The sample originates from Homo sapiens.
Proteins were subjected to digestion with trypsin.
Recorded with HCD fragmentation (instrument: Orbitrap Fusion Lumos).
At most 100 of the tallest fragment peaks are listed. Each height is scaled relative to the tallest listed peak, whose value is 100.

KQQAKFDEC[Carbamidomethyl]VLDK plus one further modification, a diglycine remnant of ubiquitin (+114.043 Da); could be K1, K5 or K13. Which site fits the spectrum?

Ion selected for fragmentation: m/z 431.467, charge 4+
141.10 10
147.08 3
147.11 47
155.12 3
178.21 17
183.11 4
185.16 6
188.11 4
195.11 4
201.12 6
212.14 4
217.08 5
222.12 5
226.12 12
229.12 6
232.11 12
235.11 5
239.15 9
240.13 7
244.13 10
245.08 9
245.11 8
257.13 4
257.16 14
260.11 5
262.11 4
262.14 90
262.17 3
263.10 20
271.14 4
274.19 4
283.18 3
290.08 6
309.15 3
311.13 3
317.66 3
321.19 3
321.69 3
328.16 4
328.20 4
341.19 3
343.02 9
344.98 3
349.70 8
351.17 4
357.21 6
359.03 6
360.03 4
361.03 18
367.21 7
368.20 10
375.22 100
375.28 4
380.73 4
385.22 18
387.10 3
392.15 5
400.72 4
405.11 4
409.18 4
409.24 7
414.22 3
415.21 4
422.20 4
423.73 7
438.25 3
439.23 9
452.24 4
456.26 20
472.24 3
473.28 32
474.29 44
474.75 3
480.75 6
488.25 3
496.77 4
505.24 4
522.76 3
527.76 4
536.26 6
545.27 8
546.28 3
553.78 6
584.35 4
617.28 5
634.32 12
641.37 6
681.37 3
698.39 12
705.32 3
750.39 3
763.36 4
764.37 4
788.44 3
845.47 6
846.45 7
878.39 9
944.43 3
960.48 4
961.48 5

Position of the modification: K5. Written out: KQQAK[GG]FDEC[Carbamidomethyl]VLDK. The observation of b2 at 257.16, b3 at 385.22 and b4 at 456.26 is consistent with K5 and inconsistent with K1. The ions y1 at 147.11, y2 at 262.14 and y3 at 375.22 fit K5 and not K13.

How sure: firm
Peak assignments: 147.11 y1, 188.11 y3^2, 201.12 int. LD-28, 217.08 int. DE-28, 229.12 int. LD, 232.11 int. C[Carbamidomethyl]V-28, 235.11 int. FD-28, 239.15 b2-18, 240.13 b2-17, 244.13 y2-18, 245.08 int. DE, 245.11 y2-17, 257.16 b2, 260.11 int. C[Carbamidomethyl]V, 262.14 y2, 263.10 int. FD, 290.08 int. EC[Carbamidomethyl], 309.15 y5-17^2, 317.66 y5^2, 341.19 b5-17^2, 349.70 b5^2, 357.21 y3-18, 367.21 b3-18, 368.20 b3-17, 375.22 y3, 385.22 b3, 387.10 int. DEC[Carbamidomethyl]-18, 392.15 int. FDE, 405.11 int. DEC[Carbamidomethyl], 438.25 b4-18, 439.23 b4-17, 456.26 b4, 472.24 b7-17^2, 474.29 y4, 480.75 b7^2, 505.24 int. K[GG]FD, 536.26 b8-18^2, 545.27 b8^2, 634.32 y5, 681.37 b5-17, 698.39 b5, 763.36 y6, 845.47 b6, 878.39 y7, 960.48 b7, 961.48 b7+i